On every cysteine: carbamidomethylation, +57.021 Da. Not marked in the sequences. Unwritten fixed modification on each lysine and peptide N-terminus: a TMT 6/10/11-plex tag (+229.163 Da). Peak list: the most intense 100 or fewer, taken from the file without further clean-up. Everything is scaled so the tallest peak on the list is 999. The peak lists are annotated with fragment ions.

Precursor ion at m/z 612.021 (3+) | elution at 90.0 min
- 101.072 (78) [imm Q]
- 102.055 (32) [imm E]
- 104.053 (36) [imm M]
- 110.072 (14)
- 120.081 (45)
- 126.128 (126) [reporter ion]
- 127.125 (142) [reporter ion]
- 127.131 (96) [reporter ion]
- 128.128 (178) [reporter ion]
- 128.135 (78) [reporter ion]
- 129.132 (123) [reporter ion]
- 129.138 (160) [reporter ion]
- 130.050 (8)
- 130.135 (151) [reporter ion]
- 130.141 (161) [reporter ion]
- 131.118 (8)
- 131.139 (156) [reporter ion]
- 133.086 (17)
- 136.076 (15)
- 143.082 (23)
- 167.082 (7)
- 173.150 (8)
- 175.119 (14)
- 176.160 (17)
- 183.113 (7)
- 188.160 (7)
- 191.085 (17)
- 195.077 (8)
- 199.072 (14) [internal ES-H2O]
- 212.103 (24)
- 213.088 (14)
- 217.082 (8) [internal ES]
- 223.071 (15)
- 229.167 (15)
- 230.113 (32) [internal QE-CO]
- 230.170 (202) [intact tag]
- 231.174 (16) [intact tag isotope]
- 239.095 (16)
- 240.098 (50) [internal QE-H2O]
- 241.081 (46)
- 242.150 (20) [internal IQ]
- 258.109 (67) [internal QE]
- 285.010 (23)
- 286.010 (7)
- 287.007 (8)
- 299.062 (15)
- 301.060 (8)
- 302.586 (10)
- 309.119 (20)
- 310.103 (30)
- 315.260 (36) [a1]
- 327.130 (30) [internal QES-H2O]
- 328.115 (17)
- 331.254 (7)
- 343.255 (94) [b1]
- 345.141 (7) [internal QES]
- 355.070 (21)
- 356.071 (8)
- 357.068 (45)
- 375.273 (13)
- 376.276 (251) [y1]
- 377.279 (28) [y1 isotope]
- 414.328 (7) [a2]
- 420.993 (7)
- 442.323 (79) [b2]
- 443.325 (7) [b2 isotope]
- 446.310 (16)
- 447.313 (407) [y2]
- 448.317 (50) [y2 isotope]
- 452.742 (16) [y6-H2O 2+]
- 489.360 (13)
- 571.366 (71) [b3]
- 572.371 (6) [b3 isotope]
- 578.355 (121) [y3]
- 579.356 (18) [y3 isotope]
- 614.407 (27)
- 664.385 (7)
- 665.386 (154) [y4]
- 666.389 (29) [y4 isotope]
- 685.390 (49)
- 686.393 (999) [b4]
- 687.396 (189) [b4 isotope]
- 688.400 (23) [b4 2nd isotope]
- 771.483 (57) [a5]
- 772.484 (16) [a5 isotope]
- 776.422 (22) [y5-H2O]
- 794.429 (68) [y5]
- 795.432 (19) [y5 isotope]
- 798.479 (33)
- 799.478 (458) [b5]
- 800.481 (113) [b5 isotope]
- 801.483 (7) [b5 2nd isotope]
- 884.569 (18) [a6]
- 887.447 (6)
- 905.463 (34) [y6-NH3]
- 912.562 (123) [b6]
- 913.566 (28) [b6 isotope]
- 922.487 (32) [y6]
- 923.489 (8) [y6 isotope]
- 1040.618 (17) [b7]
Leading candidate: LVEDLIQESMAK
Match probability: 99%
Molecular formula: C75[13C]8H142N16[15N]2O25S
Calculated monoisotopic mass: 1833.0323 Da
Explained intensity: 88%
Cleavages seen: 11 of 11
Species: Mus musculus
Neutral mass: 1833.041 Da
Residues the ladder does not order: none

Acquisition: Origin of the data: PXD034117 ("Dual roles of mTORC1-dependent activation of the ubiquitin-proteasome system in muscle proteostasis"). The specimen is from Mus musculus. Conditions of this sample: material: skeletal muscle. Digestion of the proteins employed trypsin. Measurements were performed with Q Exactive HF as the instrument.